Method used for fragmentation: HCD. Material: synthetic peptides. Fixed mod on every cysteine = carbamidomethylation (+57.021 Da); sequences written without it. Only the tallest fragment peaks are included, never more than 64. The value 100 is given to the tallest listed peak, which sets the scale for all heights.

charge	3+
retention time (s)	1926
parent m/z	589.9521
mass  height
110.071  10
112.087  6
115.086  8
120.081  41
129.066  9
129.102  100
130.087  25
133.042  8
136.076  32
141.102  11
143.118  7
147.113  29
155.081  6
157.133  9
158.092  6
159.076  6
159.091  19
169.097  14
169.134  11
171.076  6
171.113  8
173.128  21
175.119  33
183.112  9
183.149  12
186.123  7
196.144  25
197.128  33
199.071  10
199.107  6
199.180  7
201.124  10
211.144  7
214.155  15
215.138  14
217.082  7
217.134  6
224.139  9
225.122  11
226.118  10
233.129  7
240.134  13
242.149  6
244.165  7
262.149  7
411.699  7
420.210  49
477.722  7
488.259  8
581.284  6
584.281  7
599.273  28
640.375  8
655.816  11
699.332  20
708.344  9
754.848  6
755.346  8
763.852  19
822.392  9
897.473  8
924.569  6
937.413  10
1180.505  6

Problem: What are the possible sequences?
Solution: QLESLGWDNGYSRSR [0.99]

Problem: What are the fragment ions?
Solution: 112.087 [immonium R-NH3], 136.076 [immonium Y], 158.092 [y1-NH3], 159.091 [immonium W], 175.119 [y1], 214.155 [a2], 224.139 [b2-H2O], 225.122 [b2-NH3], 242.149 [b2], 262.149 [y2], 411.699 [y7-NH3^2+], 420.210 [y7^2+], 477.722 [y8^2+], 488.259 [y4-NH3], 584.281 [parent-NH3^3+], 599.273 [y10^2+], 655.816 [y11^2+], 699.332 [y12^2+], 708.344 [y6-NH3], 754.848 [y13-H2O^2+], 755.346 [y13-NH3^2+], 763.852 [y13^2+], 822.392 [y7-NH3], 937.413 [y8-NH3], 1180.505 [y10-NH3]

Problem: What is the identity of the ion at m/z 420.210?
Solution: m/z 420.210 is y7^2+: the last 7 residues (NGYSRSR), charge 2+.

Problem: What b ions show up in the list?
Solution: b2.